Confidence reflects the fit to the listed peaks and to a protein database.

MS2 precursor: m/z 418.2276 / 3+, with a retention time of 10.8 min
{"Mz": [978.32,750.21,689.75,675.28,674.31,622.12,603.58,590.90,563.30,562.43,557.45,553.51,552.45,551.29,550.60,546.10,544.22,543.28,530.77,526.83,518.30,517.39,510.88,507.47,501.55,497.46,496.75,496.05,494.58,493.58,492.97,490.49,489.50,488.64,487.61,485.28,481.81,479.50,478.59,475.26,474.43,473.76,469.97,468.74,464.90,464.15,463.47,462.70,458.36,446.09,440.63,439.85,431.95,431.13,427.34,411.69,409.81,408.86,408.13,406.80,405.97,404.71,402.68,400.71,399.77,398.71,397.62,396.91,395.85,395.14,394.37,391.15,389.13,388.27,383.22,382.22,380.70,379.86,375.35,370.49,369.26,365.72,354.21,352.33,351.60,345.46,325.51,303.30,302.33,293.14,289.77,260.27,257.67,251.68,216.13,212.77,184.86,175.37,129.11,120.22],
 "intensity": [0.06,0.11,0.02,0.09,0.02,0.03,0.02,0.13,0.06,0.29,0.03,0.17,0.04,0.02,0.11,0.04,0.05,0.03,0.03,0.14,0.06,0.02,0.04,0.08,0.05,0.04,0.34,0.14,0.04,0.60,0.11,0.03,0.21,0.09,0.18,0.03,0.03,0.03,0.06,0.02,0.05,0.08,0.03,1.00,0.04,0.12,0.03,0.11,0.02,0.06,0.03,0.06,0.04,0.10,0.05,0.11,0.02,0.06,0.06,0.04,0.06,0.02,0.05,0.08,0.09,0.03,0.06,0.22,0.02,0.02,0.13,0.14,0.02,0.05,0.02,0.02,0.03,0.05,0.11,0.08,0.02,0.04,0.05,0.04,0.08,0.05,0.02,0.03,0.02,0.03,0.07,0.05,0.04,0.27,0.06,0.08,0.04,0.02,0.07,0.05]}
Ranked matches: {"FLELSC(+57.02)VSGIK": 0.90}
Theoretical neutral mass: 1251.6533 Da; Precursor error: +6.1 ppm; Bonds covered: 4 of 10; Neutral mass: 1251.661 Da; Order taken from the database: E3-S8, I10-K11
What each peak is: {"468.74": "b8(2+)", "496.75": "y9(2+)", "553.51": "y10(2+)", "750.21": "b6 or y7", "260.27": "y2"}

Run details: Digestion was done with trypsin. Note that the data were acquired on LTQ Orbitrap with CID fragmentation. Fragments were measured at unit resolution, so match them within 0.5 m/z.